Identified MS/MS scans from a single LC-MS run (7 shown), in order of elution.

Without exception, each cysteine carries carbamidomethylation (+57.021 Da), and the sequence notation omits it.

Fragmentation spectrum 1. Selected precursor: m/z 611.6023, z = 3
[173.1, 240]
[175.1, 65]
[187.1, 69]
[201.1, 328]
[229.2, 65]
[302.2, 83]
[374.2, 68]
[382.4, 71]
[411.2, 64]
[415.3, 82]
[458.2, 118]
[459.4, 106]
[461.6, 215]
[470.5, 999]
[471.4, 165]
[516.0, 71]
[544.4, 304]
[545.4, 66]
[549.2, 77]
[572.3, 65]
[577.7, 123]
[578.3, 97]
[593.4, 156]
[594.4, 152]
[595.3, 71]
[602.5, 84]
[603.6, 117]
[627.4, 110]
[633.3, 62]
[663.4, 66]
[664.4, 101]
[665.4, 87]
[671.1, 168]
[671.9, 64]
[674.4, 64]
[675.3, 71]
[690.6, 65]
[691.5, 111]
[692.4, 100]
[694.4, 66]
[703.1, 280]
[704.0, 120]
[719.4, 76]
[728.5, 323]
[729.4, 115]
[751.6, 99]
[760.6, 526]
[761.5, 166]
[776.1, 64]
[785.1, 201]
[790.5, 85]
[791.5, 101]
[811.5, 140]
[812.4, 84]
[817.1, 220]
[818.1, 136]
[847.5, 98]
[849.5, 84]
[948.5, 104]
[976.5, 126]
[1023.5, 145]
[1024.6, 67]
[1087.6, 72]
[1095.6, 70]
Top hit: AEIDGEMGDSHM[+15.9949]GLQAR
Confidence: strong
Other possibilities: AEIDGEM[+15.9949]GDSHMGLQAR (very weak)
Same sequence; the site is what is uncertain.
Chemical formula: C72H117N23O29S2 | Theoretical neutral mass: 1831.7829 Da | Bond coverage: 9 of 16 | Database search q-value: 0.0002 | Precursor neutral mass: 1831.785 Da
Peaks accounted for, assuming the first: 173.1 is a2; 175.1 is y1; 201.1 is b2; 229.2 is y2-NH3; 374.2 is y3; 411.2 is b4-H2O; 458.2 is y8²⁺ or a5; 516.0 is y9²⁺; 544.4 is y5; 545.4 is y5 13C; 691.5 is y6; 703.1 is y13²⁺; 728.5 is b7-H2O; 729.4 is b7-H2O 13C; 751.6 is y14-H2O²⁺; 760.6 is y14²⁺; 811.5 is y7-NH3; 812.4 is y7-NH3 13C; 817.1 is y15²⁺; 1087.6 is y10

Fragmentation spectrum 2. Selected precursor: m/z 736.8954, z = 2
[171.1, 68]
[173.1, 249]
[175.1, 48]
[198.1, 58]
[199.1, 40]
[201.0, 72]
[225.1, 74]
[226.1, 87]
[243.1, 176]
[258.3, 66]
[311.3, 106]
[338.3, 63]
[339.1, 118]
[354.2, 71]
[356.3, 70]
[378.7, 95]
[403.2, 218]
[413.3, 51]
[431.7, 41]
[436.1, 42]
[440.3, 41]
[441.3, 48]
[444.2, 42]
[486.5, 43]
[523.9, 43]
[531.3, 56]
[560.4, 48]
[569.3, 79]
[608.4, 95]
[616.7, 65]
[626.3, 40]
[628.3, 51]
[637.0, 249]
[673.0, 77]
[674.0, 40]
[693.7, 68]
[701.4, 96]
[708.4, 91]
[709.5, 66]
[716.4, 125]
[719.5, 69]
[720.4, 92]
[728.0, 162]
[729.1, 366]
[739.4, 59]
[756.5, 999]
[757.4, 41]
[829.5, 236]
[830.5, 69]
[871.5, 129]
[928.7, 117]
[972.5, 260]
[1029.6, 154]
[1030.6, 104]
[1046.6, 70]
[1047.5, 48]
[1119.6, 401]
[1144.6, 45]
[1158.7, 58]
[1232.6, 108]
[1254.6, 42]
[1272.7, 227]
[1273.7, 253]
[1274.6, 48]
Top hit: SLGGETVLFRHEK
Confidence: very strong
Chemical formula: C65H105N19O20 | Theoretical neutral mass: 1471.7783 Da | Bond coverage: 10 of 12 | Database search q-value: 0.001 | Precursor neutral mass: 1471.776 Da
Peaks accounted for: 173.1 is a2; 201.0 is b2; 413.3 is y3; 444.2 is b5; 569.3 is y4; 608.4 is y10²⁺; 626.3 is b7-H2O; 637.0 is y11²⁺; 693.7 is y12²⁺; 716.4 is y5; 728.0 is precursor-H2O²⁺; 739.4 is b8-H2O; 829.5 is y6; 830.5 is y6 13C; 928.7 is y7; 1029.6 is y8; 1030.6 is y8 13C; 1158.7 is y9; 1272.7 is y11

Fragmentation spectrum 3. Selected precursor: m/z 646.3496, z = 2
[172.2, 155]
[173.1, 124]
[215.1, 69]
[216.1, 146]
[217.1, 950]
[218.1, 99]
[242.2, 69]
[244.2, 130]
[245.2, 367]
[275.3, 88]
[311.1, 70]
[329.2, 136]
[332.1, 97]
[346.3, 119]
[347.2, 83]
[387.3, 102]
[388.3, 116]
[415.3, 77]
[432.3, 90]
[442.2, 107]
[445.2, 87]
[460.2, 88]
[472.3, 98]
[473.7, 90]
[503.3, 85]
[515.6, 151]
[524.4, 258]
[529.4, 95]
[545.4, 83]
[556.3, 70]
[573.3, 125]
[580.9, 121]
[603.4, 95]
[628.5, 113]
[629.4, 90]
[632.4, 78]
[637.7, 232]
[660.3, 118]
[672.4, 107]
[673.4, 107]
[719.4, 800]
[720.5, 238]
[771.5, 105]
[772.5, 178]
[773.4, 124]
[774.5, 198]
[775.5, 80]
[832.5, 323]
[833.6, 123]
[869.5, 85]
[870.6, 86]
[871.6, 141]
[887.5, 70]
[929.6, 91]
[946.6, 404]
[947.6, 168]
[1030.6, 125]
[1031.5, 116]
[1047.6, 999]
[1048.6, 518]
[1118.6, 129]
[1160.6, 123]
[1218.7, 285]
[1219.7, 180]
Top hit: MLTNISEDLKK
Confidence: very strong
Chemical formula: C55H98N14O19S | Theoretical neutral mass: 1290.6853 Da | Bond coverage: 9 of 10 | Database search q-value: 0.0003 | Precursor neutral mass: 1290.685 Da
Peaks accounted for: 217.1 is a2; 245.2 is b2; 275.3 is y2; 346.3 is b3; 388.3 is y3; 432.3 is a4; 442.2 is b4-H2O; 460.2 is b4; 503.3 is y4; 524.4 is y9²⁺; 545.4 is a5; 556.3 is b5-NH3; 573.3 is b5; 580.9 is y10²⁺; 632.4 is y5; 637.7 is precursor-H2O²⁺; 660.3 is b6; 719.4 is y6; 720.5 is y6 13C; 771.5 is b7-H2O; 772.5 is b7-NH3; 832.5 is y7; 833.6 is y7 13C; 887.5 is b8-NH3; 929.6 is y8-NH3; 946.6 is y8; 947.6 is y8 13C; 1030.6 is y9-NH3; 1047.6 is y9; 1048.6 is y9 13C; 1160.6 is y10

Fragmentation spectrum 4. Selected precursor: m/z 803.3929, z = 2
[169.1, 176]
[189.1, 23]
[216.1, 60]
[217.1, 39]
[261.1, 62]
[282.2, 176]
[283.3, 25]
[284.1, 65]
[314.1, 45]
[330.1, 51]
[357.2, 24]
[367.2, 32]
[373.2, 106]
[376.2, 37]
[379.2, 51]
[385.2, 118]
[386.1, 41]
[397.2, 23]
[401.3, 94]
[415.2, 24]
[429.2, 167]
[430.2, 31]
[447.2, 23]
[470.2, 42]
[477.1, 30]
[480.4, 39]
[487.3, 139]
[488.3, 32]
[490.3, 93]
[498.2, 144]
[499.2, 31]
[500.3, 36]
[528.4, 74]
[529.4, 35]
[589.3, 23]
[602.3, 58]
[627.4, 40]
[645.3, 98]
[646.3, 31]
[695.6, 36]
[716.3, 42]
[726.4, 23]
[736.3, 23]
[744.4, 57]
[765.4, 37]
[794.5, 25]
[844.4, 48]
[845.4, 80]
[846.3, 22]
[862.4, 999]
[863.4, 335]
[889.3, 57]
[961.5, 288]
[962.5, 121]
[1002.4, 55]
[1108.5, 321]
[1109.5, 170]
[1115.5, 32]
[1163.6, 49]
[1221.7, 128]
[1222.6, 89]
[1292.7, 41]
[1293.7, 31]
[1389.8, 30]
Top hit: TDPALFVPYDNPEK
Confidence: very strong
Chemical formula: C74H108N16O24 | Theoretical neutral mass: 1604.7722 Da | Bond coverage: 10 of 13 | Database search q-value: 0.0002 | Precursor neutral mass: 1604.771 Da
Peaks accounted for: 189.1 is a2; 217.1 is b2; 314.1 is b3; 357.2 is a4; 367.2 is b4-H2O; 373.2 is y3; 385.2 is b4; 386.1 is b4 13C; 480.4 is b5-H2O; 487.3 is y4; 488.3 is y4 13C; 498.2 is b5; 499.2 is b5 13C; 602.3 is y5; 627.4 is b6-H2O; 645.3 is b6; 646.3 is b6 13C; 695.6 is y12²⁺; 726.4 is b7-H2O; 744.4 is b7; 765.4 is y6; 794.5 is precursor-H2O²⁺; 844.4 is y7-H2O; 845.4 is y7-NH3; 846.3 is y7-NH3 13C; 862.4 is y7; 863.4 is y7 13C; 961.5 is y8; 962.5 is y8 13C; 1108.5 is y9; 1109.5 is y9 13C; 1221.7 is y10; 1222.6 is y10 13C; 1292.7 is y11; 1293.7 is y11 13C; 1389.8 is y12

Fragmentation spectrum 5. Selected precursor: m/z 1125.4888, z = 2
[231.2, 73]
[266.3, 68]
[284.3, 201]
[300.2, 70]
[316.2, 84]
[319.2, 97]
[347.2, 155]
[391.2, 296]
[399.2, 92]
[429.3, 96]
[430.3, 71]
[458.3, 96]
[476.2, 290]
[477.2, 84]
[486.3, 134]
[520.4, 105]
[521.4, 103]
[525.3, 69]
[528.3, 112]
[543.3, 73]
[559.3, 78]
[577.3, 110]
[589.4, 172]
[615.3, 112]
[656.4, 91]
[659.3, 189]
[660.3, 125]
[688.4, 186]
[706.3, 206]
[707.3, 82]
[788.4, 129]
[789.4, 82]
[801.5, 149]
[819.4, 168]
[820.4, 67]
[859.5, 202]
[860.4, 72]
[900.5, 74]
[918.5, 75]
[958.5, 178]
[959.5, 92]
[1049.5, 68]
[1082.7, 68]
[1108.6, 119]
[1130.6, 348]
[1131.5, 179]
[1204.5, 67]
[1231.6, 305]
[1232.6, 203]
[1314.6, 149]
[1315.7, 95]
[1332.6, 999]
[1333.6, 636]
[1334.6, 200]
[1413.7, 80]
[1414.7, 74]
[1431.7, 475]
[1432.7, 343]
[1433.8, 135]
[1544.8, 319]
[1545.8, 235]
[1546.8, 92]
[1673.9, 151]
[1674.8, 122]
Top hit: TECWELVTTGDVAEMEDHK
Confidence: very strong
Chemical formula: C94H144N24O36S2 | Theoretical neutral mass: 2248.9616 Da | Bond coverage: 15 of 18 | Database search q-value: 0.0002 | Precursor neutral mass: 2248.963 Da
Peaks accounted for: 231.2 is b2; 266.3 is y2-H2O; 284.3 is y2; 391.2 is b3; 399.2 is y3; 528.3 is y4; 559.3 is b4-H2O; 577.3 is b4; 659.3 is y5; 688.4 is b5-H2O; 706.3 is b5; 707.3 is b5 13C; 788.4 is y6; 789.4 is y6 13C; 801.5 is b6-H2O; 819.4 is b6; 820.4 is b6 13C; 859.5 is y7; 860.4 is y7 13C; 900.5 is b7-H2O; 918.5 is b7; 958.5 is y8; 959.5 is y8 13C; 1130.6 is y10; 1131.5 is y10 13C; 1231.6 is y11; 1232.6 is y11 13C; 1314.6 is y12-H2O; 1332.6 is y12; 1333.6 is y12 13C; 1413.7 is y13-H2O; 1431.7 is y13; 1432.7 is y13 13C; 1544.8 is y14; 1545.8 is y14 13C; 1673.9 is y15; 1674.8 is y15 13C

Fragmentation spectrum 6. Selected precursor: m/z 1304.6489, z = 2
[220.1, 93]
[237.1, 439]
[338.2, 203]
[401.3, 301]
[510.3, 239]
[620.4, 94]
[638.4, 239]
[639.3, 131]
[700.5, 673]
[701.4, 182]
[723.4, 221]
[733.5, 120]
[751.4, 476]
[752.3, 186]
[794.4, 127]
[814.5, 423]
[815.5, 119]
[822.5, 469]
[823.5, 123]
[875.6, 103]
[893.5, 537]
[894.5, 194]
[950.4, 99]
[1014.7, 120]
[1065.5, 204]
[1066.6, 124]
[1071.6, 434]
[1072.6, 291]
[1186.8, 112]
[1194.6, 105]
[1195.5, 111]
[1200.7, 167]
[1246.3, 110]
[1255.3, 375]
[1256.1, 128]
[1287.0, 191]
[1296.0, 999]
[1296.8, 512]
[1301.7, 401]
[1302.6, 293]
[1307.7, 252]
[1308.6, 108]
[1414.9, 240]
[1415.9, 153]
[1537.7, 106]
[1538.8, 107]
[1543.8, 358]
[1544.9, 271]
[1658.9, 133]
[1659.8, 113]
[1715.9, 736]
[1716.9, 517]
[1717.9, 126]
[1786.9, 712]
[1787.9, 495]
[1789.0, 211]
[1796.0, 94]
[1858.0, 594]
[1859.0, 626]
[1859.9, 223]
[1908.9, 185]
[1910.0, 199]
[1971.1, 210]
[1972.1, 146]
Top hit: VHTGDQLAAGDEITEGSINPSDILR
Confidence: very strong
Chemical formula: C109H178N32O42 | Theoretical neutral mass: 2607.2776 Da | Bond coverage: 18 of 24 | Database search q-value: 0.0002 | Precursor neutral mass: 2607.283 Da
Peaks accounted for: 220.1 is b2-NH3; 237.1 is b2; 338.2 is b3; 401.3 is y3; 510.3 is b5; 620.4 is b6-H2O; 638.4 is b6; 639.3 is b6 13C; 700.5 is y6; 701.4 is y6 13C; 723.4 is a7; 733.5 is b7-H2O; 751.4 is b7; 752.3 is b7 13C; 794.4 is a8; 814.5 is y7; 815.5 is y7 13C; 822.5 is b8; 823.5 is b8 13C; 875.6 is b9-H2O; 893.5 is b9; 894.5 is b9 13C; 950.4 is b10; 1014.7 is y9; 1065.5 is b11; 1066.6 is b11 13C; 1071.6 is y10; 1072.6 is y10 13C; 1186.8 is y23²⁺; 1194.6 is b12; 1200.7 is y11; 1246.3 is y24-H2O²⁺; 1255.3 is y24²⁺; 1296.0 is precursor-H2O²⁺; 1301.7 is y12; 1302.6 is y12 13C; 1307.7 is b13; 1308.6 is b13 13C; 1414.9 is y13; 1415.9 is y13 13C; 1537.7 is b15; 1538.8 is b15 13C; 1543.8 is y14; 1544.9 is y14 13C; 1658.9 is y15; 1659.8 is y15 13C; 1715.9 is y16; 1716.9 is y16 13C; 1786.9 is y17; 1787.9 is y17 13C; 1858.0 is y18; 1859.0 is y18 13C; 1908.9 is b19; 1910.0 is b19 13C; 1971.1 is y19; 1972.1 is y19 13C

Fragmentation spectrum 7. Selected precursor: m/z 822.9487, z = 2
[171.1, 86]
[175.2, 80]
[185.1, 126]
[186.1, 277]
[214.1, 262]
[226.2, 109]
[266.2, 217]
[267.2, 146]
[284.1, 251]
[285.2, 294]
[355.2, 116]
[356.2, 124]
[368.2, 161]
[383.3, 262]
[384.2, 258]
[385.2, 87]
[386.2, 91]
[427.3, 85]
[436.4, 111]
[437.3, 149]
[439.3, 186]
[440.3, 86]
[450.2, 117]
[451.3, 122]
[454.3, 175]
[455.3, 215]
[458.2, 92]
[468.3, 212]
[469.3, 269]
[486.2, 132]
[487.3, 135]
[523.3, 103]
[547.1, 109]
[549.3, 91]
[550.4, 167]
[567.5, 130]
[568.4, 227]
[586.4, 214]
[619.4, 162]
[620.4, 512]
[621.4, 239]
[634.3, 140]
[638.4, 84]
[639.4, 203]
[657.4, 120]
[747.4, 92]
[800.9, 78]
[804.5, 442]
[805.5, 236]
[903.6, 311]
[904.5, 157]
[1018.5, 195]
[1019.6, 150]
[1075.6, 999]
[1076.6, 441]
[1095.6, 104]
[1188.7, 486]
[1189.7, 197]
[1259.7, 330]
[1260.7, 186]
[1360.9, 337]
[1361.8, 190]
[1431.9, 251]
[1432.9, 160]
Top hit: NVATALGDVGLSGTITR
Confidence: very strong
Chemical formula: C69H121N21O25 | Theoretical neutral mass: 1643.8842 Da | Bond coverage: 11 of 16 | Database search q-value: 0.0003 | Precursor neutral mass: 1643.883 Da
Peaks accounted for: 175.2 is y1; 186.1 is a2; 214.1 is b2; 285.2 is b3; 368.2 is b4-H2O; 386.2 is b4; 439.3 is b5-H2O; 634.3 is y6; 747.4 is y7; 804.5 is y8; 805.5 is y8 13C; 903.6 is y9; 904.5 is y9 13C; 1018.5 is y10; 1019.6 is y10 13C; 1075.6 is y11; 1076.6 is y11 13C; 1188.7 is y12; 1189.7 is y12 13C; 1259.7 is y13; 1260.7 is y13 13C; 1360.9 is y14; 1361.8 is y14 13C; 1431.9 is y15; 1432.9 is y15 13C

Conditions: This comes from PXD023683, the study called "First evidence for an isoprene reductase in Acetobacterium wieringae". Conditions of this sample: organism: enrichment culture (Acetobacterium wieringae and Comamonas sp.); material: cells; medium: H2/bicarbonate minimal medium; treatment: isoprene; time: 10 days. Proteins were proteolysed with trypsin. Mass spectrometer: Orbitrap Fusion Lumos. Fragmentation method: HCD. The fragment scans are low resolution (about ±0.5 m/z).